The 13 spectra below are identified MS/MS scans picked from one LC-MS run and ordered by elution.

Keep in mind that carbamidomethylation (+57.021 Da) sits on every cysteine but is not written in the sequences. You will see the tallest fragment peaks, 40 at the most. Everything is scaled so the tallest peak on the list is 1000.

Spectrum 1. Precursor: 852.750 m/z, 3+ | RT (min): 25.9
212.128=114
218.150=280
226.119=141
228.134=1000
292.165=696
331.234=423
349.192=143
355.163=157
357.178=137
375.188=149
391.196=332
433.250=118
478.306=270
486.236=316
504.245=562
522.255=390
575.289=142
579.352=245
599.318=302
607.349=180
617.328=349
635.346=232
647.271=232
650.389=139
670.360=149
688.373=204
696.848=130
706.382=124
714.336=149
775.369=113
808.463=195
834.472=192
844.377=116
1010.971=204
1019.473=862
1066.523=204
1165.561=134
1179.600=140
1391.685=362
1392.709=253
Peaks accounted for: 218.150 -> y2 +AK, 349.192 -> y3 +M, 714.336 -> y6 +NNH, 1066.523 -> y9 +SKH, 1179.600 -> y10 +L, 1391.685 -> y12 +PD, 1019.473 -> y17^2, 228.134 -> b2 +LN, 391.196 -> b3 +Y, 1165.561 -> b9, 1010.971 -> y17-NH3^2, 599.318 -> b5-NH3, 355.163 -> PQE internal, 647.271 -> PQEEY internal
ID: LNYKPQEEYPDLSKHNNHMAK 0.90
Chemical formula: C112H170N32O35S
Monoisotopic mass: 2555.2227 Da
Intensity explained: 43%
Organism: Mus musculus
Order not shown by the fragments: L1-N2, P5-Y9, P10-D11, S13-H15, N16-H18, A20-K21

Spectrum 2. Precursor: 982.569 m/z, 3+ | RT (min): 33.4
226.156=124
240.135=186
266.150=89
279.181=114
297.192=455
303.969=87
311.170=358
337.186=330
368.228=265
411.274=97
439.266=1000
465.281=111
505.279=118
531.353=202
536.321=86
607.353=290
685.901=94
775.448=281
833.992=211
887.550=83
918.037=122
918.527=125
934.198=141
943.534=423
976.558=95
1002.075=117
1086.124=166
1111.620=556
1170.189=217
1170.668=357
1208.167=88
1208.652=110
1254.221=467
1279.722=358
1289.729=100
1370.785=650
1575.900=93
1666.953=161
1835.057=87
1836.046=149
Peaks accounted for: 531.353 -> y5, 887.550 -> y8 +KID, 1370.785 -> y12, 685.901 -> y12^2, 1666.953 -> y15 +PAK, 833.992 -> y15^2, 1835.057 -> y17 +PA, 918.037 -> y17^2, 1002.075 -> y19^2 +PA, 1086.124 -> y21^2 +PA, 1170.189 -> y23^2 +PA, 1254.221 -> y25^2 +PA, 1289.729 -> y26^2 +A, 226.156 -> b2 +KP, 297.192 -> b3 +A, 368.228 -> b4 +A, 439.266 -> b5 +A, 536.321 -> b6 +P, 607.353 -> b7 +A, 775.448 -> b9 +PA, 943.534 -> b11 +PA, 1111.620 -> b13 +PA, 1279.722 -> b15 +PA, 1575.900 -> b18 +PAK, 1208.167 -> b25^2, 279.181 -> b3-H2O, 411.274 -> a5, 976.558 -> precursor-H2O^3, 240.135 -> PAA internal, 266.150 -> PAP internal, 311.170 -> PAAA internal, 337.186 -> APAP internal, 465.281 -> PAPAK internal, 505.279 -> PAPAPA internal, 1836.046 -> y17 isotope
ID: KPAAAPAPAPAPAPAPAKPKEEKIDLSAIK 0.90
Chemical formula: C135H225N35O38
Monoisotopic mass: 2944.6750 Da
Intensity explained: 91%
Organism: Mus musculus
Order not shown by the fragments: K1-P2, P8-A9, P10-A11, P12-A13, P14-A15, P16-K18, P19-E22, K23-D25, L26-K30

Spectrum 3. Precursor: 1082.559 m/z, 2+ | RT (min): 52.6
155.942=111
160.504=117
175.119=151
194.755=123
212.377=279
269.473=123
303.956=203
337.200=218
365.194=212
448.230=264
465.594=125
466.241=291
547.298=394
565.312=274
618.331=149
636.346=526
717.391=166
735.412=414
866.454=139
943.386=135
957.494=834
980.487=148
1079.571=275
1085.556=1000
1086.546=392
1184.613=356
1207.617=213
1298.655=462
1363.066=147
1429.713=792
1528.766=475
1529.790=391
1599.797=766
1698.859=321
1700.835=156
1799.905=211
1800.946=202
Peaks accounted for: 175.119 -> y1 +R, 957.494 -> y10, 1085.556 -> y12 +GA, 1184.613 -> y13 +V, 1298.655 -> y14 +N, 1429.713 -> y15 +M, 1528.766 -> y16 +V, 1599.797 -> y17 +A, 1698.859 -> y18 +V, 1799.905 -> y19 +T, 365.194 -> b4, 466.241 -> b5 +T, 565.312 -> b6 +V, 636.346 -> b7 +A, 735.412 -> b8 +V, 866.454 -> b9 +M, 980.487 -> b10 +N, 1079.571 -> b11 +V, 1207.617 -> b13 +GA, 448.230 -> b5-H2O, 547.298 -> b6-H2O, 618.331 -> b7-H2O, 717.391 -> b8-H2O, 337.200 -> a4
ID: GGLHTVAVMNVGAPAAGMNAAVR 0.90
Chemical formula: C91H154N30O27S2
Monoisotopic mass: 2163.1041 Da
Intensity explained: 78%
Organism: Mus musculus
Order not shown by the fragments: G1-H4, G12-A13, P14-V22

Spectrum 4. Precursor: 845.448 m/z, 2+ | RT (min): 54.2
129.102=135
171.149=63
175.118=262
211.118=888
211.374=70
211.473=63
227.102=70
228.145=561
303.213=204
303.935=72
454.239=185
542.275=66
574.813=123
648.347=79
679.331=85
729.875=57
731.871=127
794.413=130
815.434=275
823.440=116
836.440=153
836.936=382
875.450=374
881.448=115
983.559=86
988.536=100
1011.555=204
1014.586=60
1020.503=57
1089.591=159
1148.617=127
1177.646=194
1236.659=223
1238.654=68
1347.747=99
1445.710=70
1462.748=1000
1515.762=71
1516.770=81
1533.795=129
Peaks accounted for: 175.118 -> y1 +R, 542.275 -> y4 +FYG, 679.331 -> y5 +H, 875.450 -> y7 +PV, 988.536 -> y8 +L, 1089.591 -> y9 +T, 1236.659 -> y10 +F, 1462.748 -> y12 +PE, 731.871 -> y12^2, 228.145 -> b2 +AR, 454.239 -> b4 +PE, 815.434 -> b7 +FTL, 1011.555 -> b9 +PV, 1148.617 -> b10 +H, 574.813 -> b10^2, 648.347 -> b11^2 +F, 729.875 -> b12^2 +Y, 1515.762 -> b13 +G, 1445.710 -> y12-NH3, 211.118 -> b2-NH3, 983.559 -> a9, 836.440 -> precursor-H2O^2, 836.936 -> precursor-NH3^2, 227.102 -> PE internal, 1516.770 -> b13 isotope
ID: ARPEFTLPVHFYGR 0.99
Chemical formula: C80H116N22O19
Monoisotopic mass: 1688.8787 Da
Intensity explained: 79%
Order not shown by the fragments: A1-R2, P3-E4, P8-V9

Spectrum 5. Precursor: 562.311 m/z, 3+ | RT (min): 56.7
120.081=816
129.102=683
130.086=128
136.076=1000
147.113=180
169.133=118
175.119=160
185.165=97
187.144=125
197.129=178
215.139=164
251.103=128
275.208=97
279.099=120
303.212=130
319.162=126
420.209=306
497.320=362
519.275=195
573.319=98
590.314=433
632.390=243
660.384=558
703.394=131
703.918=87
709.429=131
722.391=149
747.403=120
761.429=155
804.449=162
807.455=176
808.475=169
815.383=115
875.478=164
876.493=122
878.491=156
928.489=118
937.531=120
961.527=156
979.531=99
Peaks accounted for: 147.113 -> y1 +K, 275.208 -> y2 +K, 709.429 -> y6, 937.531 -> y8 +EV, 703.918 -> y12^2, 761.429 -> y13^2 +D, 279.099 -> b2 +YD, 129.102 -> y1-H2O, 130.086 -> y1-NH3, 251.103 -> a2, 136.076 -> immonium Y
ID: YDEIVKEVSAYIKK 0.90
Chemical formula: C78H125N17O24
Monoisotopic mass: 1683.9083 Da
Intensity explained: 32%
Organism: Mus musculus
Order not shown by the fragments: E3-K6, E7-V8, S9-I12

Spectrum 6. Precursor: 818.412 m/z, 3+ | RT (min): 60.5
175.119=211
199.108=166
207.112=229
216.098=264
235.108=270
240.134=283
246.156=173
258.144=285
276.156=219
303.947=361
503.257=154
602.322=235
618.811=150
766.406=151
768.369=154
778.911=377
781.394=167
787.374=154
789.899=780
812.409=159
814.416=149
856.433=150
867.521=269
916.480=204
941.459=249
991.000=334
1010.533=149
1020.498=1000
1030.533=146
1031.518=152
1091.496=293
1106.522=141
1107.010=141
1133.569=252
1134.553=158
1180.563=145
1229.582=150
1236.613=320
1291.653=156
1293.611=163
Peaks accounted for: 276.156 -> y2 +EK, 941.459 -> y15^2, 991.000 -> y16^2 +V, 216.098 -> b2 +TN, 814.416 -> b7, 258.144 -> y2-H2O, 812.409 -> precursor-H2O^3
ID: TNEKVELQELNDRFANYIEK 0.85
Chemical formula: C107H169N29O37
Monoisotopic mass: 2452.2234 Da
Intensity explained: 17%
Organism: Mus musculus
Order not shown by the fragments: T1-N2, E3-K4, E6-L7, Q8-I18, E19-K20

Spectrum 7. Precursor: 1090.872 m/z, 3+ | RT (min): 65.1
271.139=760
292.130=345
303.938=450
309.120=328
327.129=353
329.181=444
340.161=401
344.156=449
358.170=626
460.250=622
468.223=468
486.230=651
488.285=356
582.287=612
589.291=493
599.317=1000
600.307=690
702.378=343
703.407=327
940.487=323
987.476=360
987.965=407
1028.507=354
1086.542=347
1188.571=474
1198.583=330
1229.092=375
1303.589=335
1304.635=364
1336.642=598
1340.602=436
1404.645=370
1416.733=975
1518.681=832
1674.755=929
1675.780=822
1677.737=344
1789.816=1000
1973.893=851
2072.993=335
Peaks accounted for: 460.250 -> y4, 589.291 -> y5 +E, 702.378 -> y6 +L, 940.487 -> y8 +TH, 1188.571 -> y10 +TM(+15.99), 1303.589 -> y11 +D, 1404.645 -> y12 +T, 1518.681 -> y13 +N, 1674.755 -> y15 +GV, 1789.816 -> y16 +D, 1973.893 -> y18 +AI, 987.476 -> y18^2, 2072.993 -> y19 +V, 1086.542 -> y20^2 +V, 1229.092 -> y23^2 +GDL, 1336.642 -> y25^2 +SQ, 271.139 -> b3 +AAQ, 358.170 -> b4 +S, 486.230 -> b5 +Q, 599.317 -> b6 +L, 1198.583 -> b12, 1304.635 -> y25-CH4SO^2, 340.161 -> b4-H2O, 468.223 -> b5-H2O, 582.287 -> b6-NH3, 329.181 -> SQL internal, 344.156 -> QSQ internal
ID: AAQSQLSQGDLVVAIDGVNTDTM(+15.99)THLEAQNK 0.99
Chemical formula: C135H224N40O52S
Monoisotopic mass: 3269.5834 Da
Intensity explained: 70%
Organism: Mus musculus
Order not shown by the fragments: A1-Q3, S7-Q8, G9-L11, A14-I15, G17-V18, T22-M23, T24-H25, A28-K31

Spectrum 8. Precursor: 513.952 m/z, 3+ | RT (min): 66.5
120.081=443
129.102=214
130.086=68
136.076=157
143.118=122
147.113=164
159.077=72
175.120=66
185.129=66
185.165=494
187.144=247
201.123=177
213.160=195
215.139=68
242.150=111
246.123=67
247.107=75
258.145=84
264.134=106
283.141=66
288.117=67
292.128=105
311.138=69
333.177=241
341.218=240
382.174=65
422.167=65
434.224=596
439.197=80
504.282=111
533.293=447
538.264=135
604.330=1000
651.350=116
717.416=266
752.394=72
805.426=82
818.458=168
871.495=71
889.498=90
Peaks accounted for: 147.113 -> y1 +K, 333.177 -> y3 +GE, 434.224 -> y4 +T, 533.293 -> y5 +V, 604.330 -> y6 +A, 717.416 -> y7 +I, 818.458 -> y8 +T, 889.498 -> y9 +A, 213.160 -> b2 +VI, 341.218 -> b3 +Q, 504.282 -> b4 +Y, 651.350 -> b5 +F, 129.102 -> y1-H2O, 130.086 -> y1-NH3, 258.145 -> y2-H2O, 871.495 -> y9-H2O, 805.426 -> b7-H2O, 185.165 -> a2, 159.077 -> TG internal, 185.129 -> IA internal, 187.144 -> TI-CO internal, 201.123 -> VT internal, 215.139 -> TI internal, 242.150 -> IQ internal, 264.134 -> QY-CO internal, 288.117 -> TGE internal, 292.128 -> QY internal, 311.138 -> YF internal, 382.174 -> YFA internal, 439.197 -> QYF internal, 120.081 -> immonium F, 136.076 -> immonium Y
ID: VIQYFATIAVTGEK 0.99
Chemical formula: C72H114N16O21
Monoisotopic mass: 1538.8344 Da
Intensity explained: 91%
Organism: Mus musculus
Order not shown by the fragments: V1-I2, G12-E13

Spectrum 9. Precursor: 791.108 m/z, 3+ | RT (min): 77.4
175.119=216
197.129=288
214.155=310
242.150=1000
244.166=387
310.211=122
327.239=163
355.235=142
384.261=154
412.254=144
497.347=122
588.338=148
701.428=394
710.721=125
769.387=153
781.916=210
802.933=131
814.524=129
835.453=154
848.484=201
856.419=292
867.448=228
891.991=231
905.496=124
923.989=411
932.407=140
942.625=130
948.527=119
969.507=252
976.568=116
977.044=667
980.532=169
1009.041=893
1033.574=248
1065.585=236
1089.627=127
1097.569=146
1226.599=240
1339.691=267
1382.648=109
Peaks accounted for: 175.119 -> y1 +R, 701.428 -> y6, 814.524 -> y7 +L, 942.625 -> y8 +K, 802.933 -> y13^2, 867.448 -> y14^2 +E, 923.989 -> y15^2 +L, 980.532 -> y16^2 +L, 1009.041 -> y17^2 +G, 1065.585 -> y18^2 +L, 710.721 -> y18^3, 242.150 -> b3 +AGL, 355.235 -> b4 +L, 412.254 -> b5 +G, 835.453 -> y14-CH4SO^2, 891.991 -> y15-CH4SO^2, 948.527 -> y16-CH4SO^2, 977.044 -> y17-CH4SO^2, 214.155 -> a3, 327.239 -> a4, 384.261 -> a5
ID: AGLLGLLEEM(+15.99)RDDKLAQLITR 0.99
Chemical formula: C102H179N29O33S
Monoisotopic mass: 2370.2941 Da
Intensity explained: 62%
Order not shown by the fragments: A1-L3, E9-D13, A16-T20

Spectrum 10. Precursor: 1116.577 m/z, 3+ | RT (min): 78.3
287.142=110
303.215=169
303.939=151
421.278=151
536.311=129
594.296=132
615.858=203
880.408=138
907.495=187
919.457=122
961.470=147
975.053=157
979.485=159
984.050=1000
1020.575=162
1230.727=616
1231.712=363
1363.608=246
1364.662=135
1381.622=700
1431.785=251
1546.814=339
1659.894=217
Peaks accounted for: 303.215 -> y2 +KR, 907.495 -> y7, 1020.575 -> y8 +I, 1230.727 -> y10 +PI, 615.858 -> y10^2, 1431.785 -> y13 +GGS, 1546.814 -> y14 +D, 1659.894 -> y15 +I, 984.050 -> y18^2 +PPI, 880.408 -> b8, 979.485 -> b9 +V, 1381.622 -> b12 +TWD, 975.053 -> y18-H2O^2, 961.470 -> b9-H2O, 1363.608 -> b12-H2O, 421.278 -> PPII internal
ID: EVSKDSAYVTWDPPIIDGGSPIINYVVEKR 0.90
Chemical formula: C152H235N37O48
Monoisotopic mass: 3346.7085 Da
Intensity explained: 81%
Organism: Mus musculus
Order not shown by the fragments: E1-Y8, T10-D12, P13-I15, G18-S20, P21-I22, N24-E28, K29-R30

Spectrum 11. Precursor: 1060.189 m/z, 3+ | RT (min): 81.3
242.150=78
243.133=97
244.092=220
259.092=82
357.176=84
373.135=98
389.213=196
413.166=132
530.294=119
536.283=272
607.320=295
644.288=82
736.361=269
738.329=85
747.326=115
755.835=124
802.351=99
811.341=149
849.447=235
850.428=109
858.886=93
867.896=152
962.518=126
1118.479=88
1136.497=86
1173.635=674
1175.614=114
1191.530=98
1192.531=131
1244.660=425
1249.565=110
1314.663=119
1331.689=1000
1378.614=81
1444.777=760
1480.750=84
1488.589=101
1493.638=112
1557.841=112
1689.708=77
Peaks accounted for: 389.213 -> y4, 536.283 -> y5 +F, 607.320 -> y6 +A, 736.361 -> y7 +E, 849.447 -> y8 +L, 962.518 -> y9 +L, 530.294 -> y10^2 +P, 1173.635 -> y11 +N, 1244.660 -> y12 +A, 1331.689 -> y13 +S, 1444.777 -> y14 +I, 1557.841 -> y15 +I, 259.092 -> b2 +EE, 1136.497 -> b11, 1249.565 -> b12 +L, 1378.614 -> b13 +E, 1493.638 -> b14 +D, 747.326 -> b14^2, 811.341 -> b15^2 +Q, 867.896 -> b16^2 +I, 1314.663 -> y13-NH3, 413.166 -> b4-H2O, 1118.479 -> b11-H2O, 738.329 -> b14-H2O^2, 802.351 -> b15-H2O^2, 858.886 -> b16-H2O^2, 242.150 -> QI internal, 243.133 -> LE internal, 244.092 -> DQ internal, 357.176 -> DQI internal, 373.135 -> EDQ internal
ID: EEATSGKM(+15.99)QGTLEDQIISANPLLEAFGNAK 0.99
Chemical formula: C135H220N36O50S
Monoisotopic mass: 3177.5500 Da
Intensity explained: 88%
Order not shown by the fragments: A3-T11, G27-K30

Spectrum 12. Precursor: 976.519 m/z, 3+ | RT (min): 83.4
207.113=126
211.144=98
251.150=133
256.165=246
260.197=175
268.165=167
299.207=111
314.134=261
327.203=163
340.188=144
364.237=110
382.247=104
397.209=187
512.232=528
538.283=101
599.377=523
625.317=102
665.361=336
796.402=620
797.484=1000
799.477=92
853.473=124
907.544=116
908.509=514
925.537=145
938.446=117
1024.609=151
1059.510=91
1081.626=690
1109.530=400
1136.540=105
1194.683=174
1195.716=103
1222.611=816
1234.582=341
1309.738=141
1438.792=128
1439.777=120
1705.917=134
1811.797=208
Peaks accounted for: 260.197 -> y2 +LK, 599.377 -> y5 +PLE, 797.484 -> y7 +PT, 925.537 -> y8 +Q, 1024.609 -> y9 +V, 1081.626 -> y10 +G, 1309.738 -> y12 +DL, 1438.792 -> y13 +E, 853.473 -> y16^2 +PGL, 251.150 -> b2 +IH, 364.237 -> b3 +I, 665.361 -> b6 +SDV, 796.402 -> b7 +M, 1109.530 -> b10 +PTD, 1222.611 -> b11 +L, 908.509 -> y8-NH3, 211.144 -> LP internal, 268.165 -> LPG internal, 314.134 -> PTD internal, 340.188 -> PLE internal, 397.209 -> PGLE internal, 512.232 -> PGLED internal, 625.317 -> PGLEDL internal
ID: IHISDVMPTDLPGLEDLGVQPTPLELK 0.99
Chemical formula: C131H215N31O42S
Monoisotopic mass: 2926.5362 Da
Intensity explained: 75%
Organism: Mus musculus
Order not shown by the fragments: I1-H2, S4-V6, P8-D10, P12-L14, D16-L17, P21-T22, P23-E25, L26-K27

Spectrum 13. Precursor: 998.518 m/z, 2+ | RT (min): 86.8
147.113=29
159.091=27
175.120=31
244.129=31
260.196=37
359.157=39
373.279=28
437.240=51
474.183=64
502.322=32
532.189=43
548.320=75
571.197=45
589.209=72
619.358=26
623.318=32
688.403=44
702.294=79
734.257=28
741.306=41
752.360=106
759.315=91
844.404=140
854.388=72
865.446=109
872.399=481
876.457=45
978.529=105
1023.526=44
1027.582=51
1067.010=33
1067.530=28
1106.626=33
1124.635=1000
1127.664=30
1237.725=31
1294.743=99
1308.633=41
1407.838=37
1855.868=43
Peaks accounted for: 147.113 -> y1 +K, 260.196 -> y2 +L, 373.279 -> y3 +L, 502.322 -> y4 +E, 688.403 -> y5 +W, 1027.582 -> y8 +PEI, 1124.635 -> y9 +P, 1237.725 -> y10 +I, 619.358 -> y10^2, 1294.743 -> y11 +G, 1407.838 -> y12 +L, 244.129 -> b2 +KD, 359.157 -> b3 +D, 474.183 -> b4 +D, 589.209 -> b5 +D, 702.294 -> b6 +L, 759.315 -> b7 +G, 872.399 -> b8 +I, 1308.633 -> b12, 1106.626 -> y9-H2O, 571.197 -> b5-H2O, 741.306 -> b7-H2O, 854.388 -> b8-H2O, 844.404 -> a8, 437.240 -> IPPE internal, 623.318 -> PPEIW internal, 752.360 -> PPEIWE internal, 159.091 -> immonium W
ID: KDDDDLGIPPEIWELLK 0.99
Chemical formula: C91H142N20O30
Monoisotopic mass: 1995.0201 Da
Intensity explained: 82%
Organism: Mus musculus
Order not shown by the fragments: K1-D2, P10-I12

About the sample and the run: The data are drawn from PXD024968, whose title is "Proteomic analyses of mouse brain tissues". Derived from Mus musculus. The digesting enzyme was trypsin. MS instrument: Q Exactive HF | fragmentation: HCD.